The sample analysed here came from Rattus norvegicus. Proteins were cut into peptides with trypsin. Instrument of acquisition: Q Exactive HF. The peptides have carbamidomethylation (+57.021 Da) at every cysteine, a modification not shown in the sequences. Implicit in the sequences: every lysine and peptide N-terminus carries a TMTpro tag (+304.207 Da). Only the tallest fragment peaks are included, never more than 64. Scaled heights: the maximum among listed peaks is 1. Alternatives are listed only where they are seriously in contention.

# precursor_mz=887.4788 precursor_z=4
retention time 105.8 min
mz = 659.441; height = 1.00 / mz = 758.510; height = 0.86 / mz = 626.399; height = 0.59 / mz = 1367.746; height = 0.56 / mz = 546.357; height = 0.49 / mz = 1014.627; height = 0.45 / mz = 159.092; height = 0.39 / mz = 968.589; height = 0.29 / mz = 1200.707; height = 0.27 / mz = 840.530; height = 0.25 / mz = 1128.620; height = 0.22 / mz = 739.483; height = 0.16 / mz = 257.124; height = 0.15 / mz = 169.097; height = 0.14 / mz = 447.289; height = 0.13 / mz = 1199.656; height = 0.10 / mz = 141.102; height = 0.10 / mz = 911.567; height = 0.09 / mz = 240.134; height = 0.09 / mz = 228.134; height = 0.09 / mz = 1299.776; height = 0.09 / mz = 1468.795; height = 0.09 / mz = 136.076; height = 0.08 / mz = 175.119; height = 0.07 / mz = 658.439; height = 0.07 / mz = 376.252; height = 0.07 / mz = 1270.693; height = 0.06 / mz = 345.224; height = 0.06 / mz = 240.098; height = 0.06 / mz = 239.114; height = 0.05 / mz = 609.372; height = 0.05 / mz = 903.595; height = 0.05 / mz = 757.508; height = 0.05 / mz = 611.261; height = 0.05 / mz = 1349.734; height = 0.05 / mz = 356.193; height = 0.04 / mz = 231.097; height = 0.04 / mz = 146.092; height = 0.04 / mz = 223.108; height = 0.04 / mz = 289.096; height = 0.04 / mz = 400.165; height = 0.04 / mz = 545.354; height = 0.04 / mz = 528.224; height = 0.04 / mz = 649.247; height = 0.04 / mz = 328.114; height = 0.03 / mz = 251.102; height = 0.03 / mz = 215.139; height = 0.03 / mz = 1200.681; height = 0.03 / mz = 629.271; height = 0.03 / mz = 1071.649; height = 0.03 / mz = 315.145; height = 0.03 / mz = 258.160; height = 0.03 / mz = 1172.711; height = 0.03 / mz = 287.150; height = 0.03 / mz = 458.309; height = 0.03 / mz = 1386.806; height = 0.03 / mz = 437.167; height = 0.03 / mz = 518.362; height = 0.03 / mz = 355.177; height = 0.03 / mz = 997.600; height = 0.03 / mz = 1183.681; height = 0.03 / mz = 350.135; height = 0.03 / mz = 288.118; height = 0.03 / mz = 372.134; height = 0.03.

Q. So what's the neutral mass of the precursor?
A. 3545.886 Da, where the mass equals 4 times (m/z − 1.00728).

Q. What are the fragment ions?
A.
* 659.44 = b4
* 758.51 = b5
* 626.40 = y6
* 1367.75 = y14
* 546.36 = b3
* 1014.63 = b7
* 159.09 = W immonium
* 968.59 = y10
* 1200.71 = b8
* 840.53 = y8
* 1128.62 = y11
* 739.48 = y7
* 257.12 = internal QQ
* 169.10 = internal PA
* 447.29 = b2
* 1199.66 = y12
* 141.10 = internal PA-CO
* 911.57 = y9
* 240.13 = internal PAA
* 228.13 = internal VQ
* 1299.78 = b9
* 1468.80 = y15
* 136.08 = Y immonium
* 175.12 = y1
* 376.25 = b1
* 1270.69 = y13
* 345.22 = y3
* 609.37 = y6-NH3
* 1349.73 = y14-H2O
* 356.19 = internal VQQ
* 231.10 = internal TE
* 223.11 = internal SY-CO
* 289.10 = internal ACG
* 400.17 = internal PAAC
* 528.22 = internal PAACGA
* 251.10 = internal SY
* 215.14 = internal LT
* 315.15 = internal QW
* 1172.71 = a8
* 287.15 = internal QW-CO
* 458.31 = y4
* 1386.81 = b10
* 437.17 = internal SYAD
* 518.36 = a3
* 997.60 = b7-NH3
* 1183.68 = b8-NH3
* 350.14 = internal YAD
* 288.12 = internal ADT

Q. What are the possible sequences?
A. AAVLVQQWVSYADTELTPAACGATLPALGLR - 0.99

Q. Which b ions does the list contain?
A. b1, b2, b3, b4, b5, b7, b8, b9 and b10.

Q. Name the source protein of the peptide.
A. Valine--tRNA ligase (Vars1, Q04462), residues 92 to 122 (not unique: other genes encoding it, 1).

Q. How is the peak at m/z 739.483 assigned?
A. The annotation at m/z 739.483 is y7, which stands for the last 7 residues (LPALGLR), charge 1+.

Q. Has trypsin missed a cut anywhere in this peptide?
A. Zero.